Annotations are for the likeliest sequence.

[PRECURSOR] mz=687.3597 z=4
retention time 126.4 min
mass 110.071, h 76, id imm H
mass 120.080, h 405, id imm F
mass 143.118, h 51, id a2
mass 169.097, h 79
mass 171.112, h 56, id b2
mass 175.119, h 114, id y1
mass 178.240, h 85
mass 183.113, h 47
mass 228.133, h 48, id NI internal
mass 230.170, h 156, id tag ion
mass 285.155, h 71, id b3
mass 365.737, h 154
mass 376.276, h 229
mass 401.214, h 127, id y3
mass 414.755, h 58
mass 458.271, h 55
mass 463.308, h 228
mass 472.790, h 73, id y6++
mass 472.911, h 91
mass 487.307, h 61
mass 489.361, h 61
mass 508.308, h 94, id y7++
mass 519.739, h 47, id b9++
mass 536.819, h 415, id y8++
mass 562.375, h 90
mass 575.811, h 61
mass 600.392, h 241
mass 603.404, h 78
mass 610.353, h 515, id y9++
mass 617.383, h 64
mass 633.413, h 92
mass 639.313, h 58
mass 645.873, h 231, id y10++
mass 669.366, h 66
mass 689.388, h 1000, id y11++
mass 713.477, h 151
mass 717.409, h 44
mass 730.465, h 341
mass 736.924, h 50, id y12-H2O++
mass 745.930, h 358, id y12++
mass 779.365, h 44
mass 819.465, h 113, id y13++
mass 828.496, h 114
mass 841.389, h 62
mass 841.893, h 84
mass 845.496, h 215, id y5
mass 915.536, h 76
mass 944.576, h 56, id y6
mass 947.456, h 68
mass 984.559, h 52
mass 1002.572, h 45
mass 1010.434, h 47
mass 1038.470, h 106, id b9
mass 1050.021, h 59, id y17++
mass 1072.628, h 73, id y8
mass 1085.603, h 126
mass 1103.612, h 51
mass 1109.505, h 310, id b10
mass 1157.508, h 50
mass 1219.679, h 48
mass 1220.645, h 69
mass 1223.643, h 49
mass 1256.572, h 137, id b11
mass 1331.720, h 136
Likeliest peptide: VANILHDDC(cam)AFLSAFGAVSK(tmt)PER
Posterior probability: 99%
Other candidates: none
Modified residues: carbamidomethylation on C9 and a TMT 6/10/11-plex tag on K20; Elemental formula: C119[13C]4H193N32[15N]O36S; Calculated monoisotopic mass: 2745.4111 Da; Intensity explained: 58%; Backbone bonds with an ion: 15 of 22; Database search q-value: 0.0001; Protein match: Endoplasmic reticulum protein 44 (ERP44, A0ABI7X669); Residues: 260-282; Observed mass: 2745.410 Da; Order taken from the database: V1-A2, I4-H6, D7-C9, S19-K20, P21-E22

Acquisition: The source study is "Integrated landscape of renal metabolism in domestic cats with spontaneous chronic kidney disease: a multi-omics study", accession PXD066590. The analysed material came from Felis catus. Sample conditions: material: kidney medulla. Cleaved with trypsin. The instrument in this experiment was Orbitrap Fusion Lumos.